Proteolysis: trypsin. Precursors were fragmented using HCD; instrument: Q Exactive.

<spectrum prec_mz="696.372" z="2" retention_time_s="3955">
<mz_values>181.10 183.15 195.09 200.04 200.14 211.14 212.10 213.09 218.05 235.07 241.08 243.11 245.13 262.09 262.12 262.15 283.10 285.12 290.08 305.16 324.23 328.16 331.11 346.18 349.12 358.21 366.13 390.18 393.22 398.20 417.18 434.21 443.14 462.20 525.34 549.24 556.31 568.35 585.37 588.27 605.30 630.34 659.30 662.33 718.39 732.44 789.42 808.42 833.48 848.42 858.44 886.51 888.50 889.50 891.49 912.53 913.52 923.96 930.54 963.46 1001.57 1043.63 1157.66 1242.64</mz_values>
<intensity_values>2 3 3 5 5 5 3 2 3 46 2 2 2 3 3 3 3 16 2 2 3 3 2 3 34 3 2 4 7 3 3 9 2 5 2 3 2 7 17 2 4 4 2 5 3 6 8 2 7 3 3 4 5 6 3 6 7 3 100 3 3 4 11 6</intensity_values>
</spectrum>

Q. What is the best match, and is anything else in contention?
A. SM[Oxidation]NLPTFPLLSR 0.99

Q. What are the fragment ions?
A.
int(LP-CO) 183.15
int(LP) 211.14
b2 235.07
int(FP) 245.13
int(M[Oxidation]N) 262.09
y2 262.15
b3-CH4SO 285.12
int(PLL) 324.23
int(PTF-H2O) 328.16
b3-H2O 331.11
int(PTF) 346.18
b3 349.12
y3-NH3 358.21
b4-CH4SO 398.20
b4 462.20
int(PTFPL) 556.31
y5-NH3 568.35
y5 585.37
y6 732.44
y7 833.48
y8-H2O 912.53
y8-NH3 913.52
y8 930.54
y9 1043.63
y10 1157.66

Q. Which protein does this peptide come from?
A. Letm1 RBD domain-containing protein (LMXM_21_1555, E9AVE2), residues 221 to 232.

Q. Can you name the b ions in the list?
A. b2, b3 and b4.

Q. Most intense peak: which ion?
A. The peak at m/z 930.54 is y8: the last 8 residues (PTFPLLSR), charge 1+.

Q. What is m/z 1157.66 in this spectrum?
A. Assignment for m/z 1157.66: y10, i.e. the last 10 residues (NLPTFPLLSR), charge 1+.